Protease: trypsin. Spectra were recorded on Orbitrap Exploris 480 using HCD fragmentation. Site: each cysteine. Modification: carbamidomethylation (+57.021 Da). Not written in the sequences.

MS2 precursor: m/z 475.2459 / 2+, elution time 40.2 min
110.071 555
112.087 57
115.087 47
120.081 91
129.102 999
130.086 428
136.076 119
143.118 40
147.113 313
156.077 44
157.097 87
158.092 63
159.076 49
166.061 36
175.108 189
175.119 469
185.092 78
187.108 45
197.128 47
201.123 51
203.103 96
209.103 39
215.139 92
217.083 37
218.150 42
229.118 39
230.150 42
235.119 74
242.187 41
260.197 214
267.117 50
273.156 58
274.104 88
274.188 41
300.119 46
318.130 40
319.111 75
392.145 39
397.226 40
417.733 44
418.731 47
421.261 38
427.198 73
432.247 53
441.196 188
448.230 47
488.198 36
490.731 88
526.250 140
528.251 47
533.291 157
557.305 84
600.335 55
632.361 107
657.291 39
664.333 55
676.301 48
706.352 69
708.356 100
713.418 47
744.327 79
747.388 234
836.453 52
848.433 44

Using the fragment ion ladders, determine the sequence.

The 2+ precursor ion, m/z 475.2459, has neutral mass 948.477 Da.

y series | from C-terminus | start H2O + H+ (19.018):
y1 147.113: +128.095 = K
y2 260.197: +113.084 = L/I
y4 432.247: +172.050 = a gap that fits D + G (order open)
y5 533.291: +101.044 = T
y6 632.361: +99.070 = V
y7 747.388: +115.027 = D
y8 848.433: +101.045 = T
Step from the final y ion to the whole peptide (MH+): 101.05 = T

With a proton (1.007) as the starting point, the b ladder from the N-terminus reads:
b2 203.103: +202.096 = a gap that fits A + M, or T + T (order open)
b3 318.130: +115.027 = D

What the steps support is TTDVT(172.050 Da)LK; they leave the rest open. Mass does not tell L from I, so L stands for either.

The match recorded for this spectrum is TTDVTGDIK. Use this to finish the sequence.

- GD: calculated 172.048, observed 172.050
Peptide mass: 948.476 Da (calculated).

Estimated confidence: 0.99
Peak annotations: y1-H2O = 129.102, y1-NH3 = 130.086, y1 = 147.113, a2 = 175.108, b2-H2O = 185.092, b2 = 203.103, y2-H2O = 242.187, y2 = 260.197, TGD internal = 274.104, b3-H2O = 300.119, b3 = 318.130, y4 = 432.247, y5 = 533.291, y6 = 632.361, y7 = 747.388, y8 = 848.433